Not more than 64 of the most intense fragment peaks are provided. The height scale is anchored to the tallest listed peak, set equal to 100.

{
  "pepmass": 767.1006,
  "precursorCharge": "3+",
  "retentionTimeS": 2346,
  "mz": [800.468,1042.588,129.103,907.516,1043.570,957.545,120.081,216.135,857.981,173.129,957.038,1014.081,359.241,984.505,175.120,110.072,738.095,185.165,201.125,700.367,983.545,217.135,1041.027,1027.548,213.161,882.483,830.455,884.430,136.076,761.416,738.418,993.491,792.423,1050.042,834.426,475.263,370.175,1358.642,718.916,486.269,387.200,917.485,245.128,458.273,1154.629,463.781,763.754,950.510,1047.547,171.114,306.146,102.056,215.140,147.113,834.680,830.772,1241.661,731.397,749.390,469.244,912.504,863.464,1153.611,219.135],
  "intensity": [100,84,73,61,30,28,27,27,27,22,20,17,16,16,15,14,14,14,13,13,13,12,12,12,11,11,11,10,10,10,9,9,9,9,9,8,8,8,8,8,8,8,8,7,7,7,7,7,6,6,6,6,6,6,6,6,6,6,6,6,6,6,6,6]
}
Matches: not identified
Measured neutral mass: 2298.280 Da

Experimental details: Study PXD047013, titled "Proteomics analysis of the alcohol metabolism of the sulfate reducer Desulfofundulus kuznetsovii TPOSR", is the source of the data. Source organism: Desulfofundulus sp. TPOSR. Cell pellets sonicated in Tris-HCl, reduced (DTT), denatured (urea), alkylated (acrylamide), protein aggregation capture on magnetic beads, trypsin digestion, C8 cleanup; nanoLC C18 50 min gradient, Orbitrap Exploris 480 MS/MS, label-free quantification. Recorded for this sample: strain: TPOSR (DSM 110707); genome: GCF_011393055.1; material: cells; treatment: lactate (20 mM) as electron donor; time: mid-exponential phase. The protein sample was treated with trypsin for digestion. The mass spectrometer used was Orbitrap Exploris 480, with HCD as the fragmentation method.